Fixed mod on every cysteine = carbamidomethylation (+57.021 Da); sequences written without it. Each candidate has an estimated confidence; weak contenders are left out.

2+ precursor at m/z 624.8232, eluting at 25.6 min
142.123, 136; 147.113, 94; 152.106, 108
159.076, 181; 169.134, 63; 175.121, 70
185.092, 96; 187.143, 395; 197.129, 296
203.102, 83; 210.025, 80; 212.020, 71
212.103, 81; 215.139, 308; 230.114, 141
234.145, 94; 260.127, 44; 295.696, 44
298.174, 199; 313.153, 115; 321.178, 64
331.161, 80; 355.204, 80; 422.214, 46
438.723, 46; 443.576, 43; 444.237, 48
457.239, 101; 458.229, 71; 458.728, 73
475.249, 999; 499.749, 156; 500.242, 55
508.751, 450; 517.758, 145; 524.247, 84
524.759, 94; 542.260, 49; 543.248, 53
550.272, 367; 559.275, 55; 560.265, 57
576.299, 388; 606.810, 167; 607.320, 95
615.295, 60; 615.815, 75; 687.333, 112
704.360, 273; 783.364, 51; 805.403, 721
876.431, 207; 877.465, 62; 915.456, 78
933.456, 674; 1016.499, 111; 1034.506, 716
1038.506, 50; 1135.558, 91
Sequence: LTTGATQTPGSSK [0.99]
Monoisotopic mass: 1247.6357 Da
Intensity explained: 78%
Backbone bonds with an ion: 11 of 12
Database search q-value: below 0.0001
Source protein: Nucleolar and spindle-associated protein 1 (Nusap1, G3H104)
Residues: 348-360
Marked peaks: y1 147.113, y2 234.145, y3 321.178, y5 475.249, y6 576.299, y7 704.360, y8 805.403, y9 876.431, y9²⁺ 438.723, y10 933.456, y11 1034.506, y11²⁺ 517.758, y12 1135.558, b2 215.139, b5 444.237, y5-H2O 457.239, y5-NH3 458.229, y6-NH3 559.275, y7-NH3 687.333, y10-H2O 915.456, y10-NH3²⁺ 458.728, y11-H2O 1016.499, y11-H2O²⁺ 508.751, b2-H2O 197.129, b3-H2O 298.174, a2 187.143, precursor-H2O²⁺ 615.815, int TG 159.076, int TT-H2O 185.092, int TT 203.102, int TQ-H2O 212.103, int TQ 230.114, int TQT-H2O 313.153, int TQT 331.161

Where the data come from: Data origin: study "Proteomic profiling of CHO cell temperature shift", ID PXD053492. The origin of the sample is Cricetulus griseus. Conditions of this sample: strain: CHO-K1 (monoclonal antibody producing); material: cells; medium: SFM-II; treatment: temperature shift to 31 °C. Digestion of the proteins employed trypsin. Mass spectrometer Orbitrap Eclipse, fragmentation HCD.